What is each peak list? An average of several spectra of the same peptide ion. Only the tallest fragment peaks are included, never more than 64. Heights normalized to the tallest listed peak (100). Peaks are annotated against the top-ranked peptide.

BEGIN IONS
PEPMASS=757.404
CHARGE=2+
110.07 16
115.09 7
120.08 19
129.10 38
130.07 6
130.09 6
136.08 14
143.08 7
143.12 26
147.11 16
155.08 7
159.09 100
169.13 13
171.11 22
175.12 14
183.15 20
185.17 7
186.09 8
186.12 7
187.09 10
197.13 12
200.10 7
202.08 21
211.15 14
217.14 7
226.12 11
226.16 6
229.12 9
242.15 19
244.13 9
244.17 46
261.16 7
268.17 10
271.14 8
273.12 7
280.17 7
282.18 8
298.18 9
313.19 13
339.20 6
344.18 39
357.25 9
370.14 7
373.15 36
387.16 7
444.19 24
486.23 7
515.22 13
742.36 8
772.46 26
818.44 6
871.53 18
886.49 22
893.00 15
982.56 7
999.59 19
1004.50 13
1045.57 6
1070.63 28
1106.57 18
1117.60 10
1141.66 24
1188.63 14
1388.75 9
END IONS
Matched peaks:
- y1-18, 129.10
- y1-17, 130.09
- y1, 147.11
- imm(W), 159.09
- y2-18, 226.16
- y2, 244.17
- int. AAQ, 271.14
- int. SLP-18, 280.17
- int. SLP, 298.18
- y3, 357.25
- b3, 373.15
- b4, 444.19
- b5, 515.22
- b7, 742.36
- y7, 772.46
- y8, 871.53
- y9-17, 982.56
- y9, 999.59
- y10, 1070.63
- y11, 1141.66
Possible identities:
#1 DAWAAQVSQLSLPK: very high
Modified residues: none
Intensity explained: 46%

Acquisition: Sample: Escherichia coli. The peptide ions were fragmented by HCD.